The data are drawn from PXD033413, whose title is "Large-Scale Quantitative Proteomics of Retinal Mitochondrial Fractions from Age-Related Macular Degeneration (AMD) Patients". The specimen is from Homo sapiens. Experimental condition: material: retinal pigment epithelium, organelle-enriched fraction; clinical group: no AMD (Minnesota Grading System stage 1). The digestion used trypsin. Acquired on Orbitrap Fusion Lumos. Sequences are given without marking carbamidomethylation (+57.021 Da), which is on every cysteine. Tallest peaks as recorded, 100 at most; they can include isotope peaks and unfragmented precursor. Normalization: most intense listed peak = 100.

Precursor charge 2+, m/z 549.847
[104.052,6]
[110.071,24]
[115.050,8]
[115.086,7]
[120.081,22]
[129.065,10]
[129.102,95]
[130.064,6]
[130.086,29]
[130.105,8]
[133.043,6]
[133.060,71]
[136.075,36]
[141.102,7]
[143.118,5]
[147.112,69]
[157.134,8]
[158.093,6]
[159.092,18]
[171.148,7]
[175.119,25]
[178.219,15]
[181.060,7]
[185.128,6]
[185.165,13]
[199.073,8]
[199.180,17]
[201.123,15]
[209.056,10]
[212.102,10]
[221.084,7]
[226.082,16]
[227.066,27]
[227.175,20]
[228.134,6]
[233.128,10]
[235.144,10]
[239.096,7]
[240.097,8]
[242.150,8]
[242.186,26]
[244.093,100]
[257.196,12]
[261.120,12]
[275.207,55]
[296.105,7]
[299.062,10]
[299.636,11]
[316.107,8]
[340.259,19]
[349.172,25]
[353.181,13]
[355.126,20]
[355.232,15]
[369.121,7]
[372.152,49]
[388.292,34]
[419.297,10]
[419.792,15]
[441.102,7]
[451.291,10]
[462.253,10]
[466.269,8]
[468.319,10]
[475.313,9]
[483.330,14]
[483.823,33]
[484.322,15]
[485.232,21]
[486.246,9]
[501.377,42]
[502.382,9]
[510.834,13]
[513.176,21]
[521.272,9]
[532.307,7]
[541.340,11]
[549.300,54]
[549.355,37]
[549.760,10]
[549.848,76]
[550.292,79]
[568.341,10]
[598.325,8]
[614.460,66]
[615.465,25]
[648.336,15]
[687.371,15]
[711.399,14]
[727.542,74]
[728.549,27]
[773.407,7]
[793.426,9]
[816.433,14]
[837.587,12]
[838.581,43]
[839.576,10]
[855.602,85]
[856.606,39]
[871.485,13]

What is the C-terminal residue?
Lysine, K.

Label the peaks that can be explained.
b2	244.093
y1-H2O	129.102
y7	855.602
prec++	549.848
y6	727.542
y1	147.112
y5	614.460
y2	275.207
b3	372.152
y7-NH3	838.581
y4	501.377
y7 13C	856.606
y3	388.292
y8-NH3++	483.823
y1-NH3	130.086
b2-NH3	227.066
y6 13C	728.549
internal LK	242.186
y5 13C	615.465
b4	485.232
internal LL	227.175
b3-NH3	355.126
internal LLL	340.259
internal LL-CO	199.180
b2-H2O	226.082
internal QLL	355.232
y8-NH3++ 13C	484.322
y7-NH3++	419.792
b6	711.399
y2-H2O	257.196
prec-NH3++	541.340
internal QLLL	468.319
y4 13C	502.382
internal QL	242.150
y1-H2O 13C	130.105
b5	598.325

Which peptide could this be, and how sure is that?
DQQLLLLKK, 0.99
Probably mixed in: MHEDINEEWISDK (3+, m/z 549.24): y3 349.172, y4 462.253, b4 513.176, y5 648.336